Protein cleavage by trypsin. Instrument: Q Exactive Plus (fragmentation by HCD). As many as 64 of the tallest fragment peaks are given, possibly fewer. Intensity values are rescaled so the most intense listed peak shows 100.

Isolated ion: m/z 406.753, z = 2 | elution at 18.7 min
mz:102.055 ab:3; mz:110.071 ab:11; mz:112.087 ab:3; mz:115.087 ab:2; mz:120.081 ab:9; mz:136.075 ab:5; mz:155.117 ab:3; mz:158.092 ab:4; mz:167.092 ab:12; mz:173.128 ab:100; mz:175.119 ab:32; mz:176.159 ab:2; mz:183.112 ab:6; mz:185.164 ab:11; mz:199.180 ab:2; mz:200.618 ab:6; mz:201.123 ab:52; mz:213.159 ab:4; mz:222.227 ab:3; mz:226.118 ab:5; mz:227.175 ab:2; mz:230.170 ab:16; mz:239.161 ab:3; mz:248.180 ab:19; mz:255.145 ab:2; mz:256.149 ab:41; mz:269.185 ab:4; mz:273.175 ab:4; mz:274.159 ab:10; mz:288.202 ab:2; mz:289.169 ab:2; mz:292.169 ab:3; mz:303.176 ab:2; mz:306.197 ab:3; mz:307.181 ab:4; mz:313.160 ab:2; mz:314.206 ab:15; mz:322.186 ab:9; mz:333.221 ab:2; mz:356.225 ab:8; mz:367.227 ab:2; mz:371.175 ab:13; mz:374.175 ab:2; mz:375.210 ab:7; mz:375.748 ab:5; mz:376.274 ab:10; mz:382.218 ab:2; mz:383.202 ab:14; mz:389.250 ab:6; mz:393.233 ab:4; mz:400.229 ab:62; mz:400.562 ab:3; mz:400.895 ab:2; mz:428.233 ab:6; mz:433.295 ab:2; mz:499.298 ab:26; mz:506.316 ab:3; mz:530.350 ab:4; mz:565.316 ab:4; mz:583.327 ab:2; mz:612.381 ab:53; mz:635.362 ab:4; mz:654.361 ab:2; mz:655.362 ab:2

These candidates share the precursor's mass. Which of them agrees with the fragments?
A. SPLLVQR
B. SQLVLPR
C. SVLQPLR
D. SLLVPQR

D
Matching the b and y ions to the spectrum gives 2 for A, 1 for B, 2 for C and 7 for D.

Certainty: confident
Fragment ions: y1 at 175.119, y2 at 303.176, y3 at 400.229, y4 at 499.298, y5 at 612.381, b2 at 201.123, b3 at 314.206, y1-NH3 at 158.092, y3-H2O at 382.218, y3-NH3 at 383.202, b2-H2O at 183.112, a2 at 173.128, internal LV-CO at 185.164, internal LL-CO at 199.180, internal LV at 213.159, internal PQ at 226.118, internal LL at 227.175, imm(R-NH3) at 112.087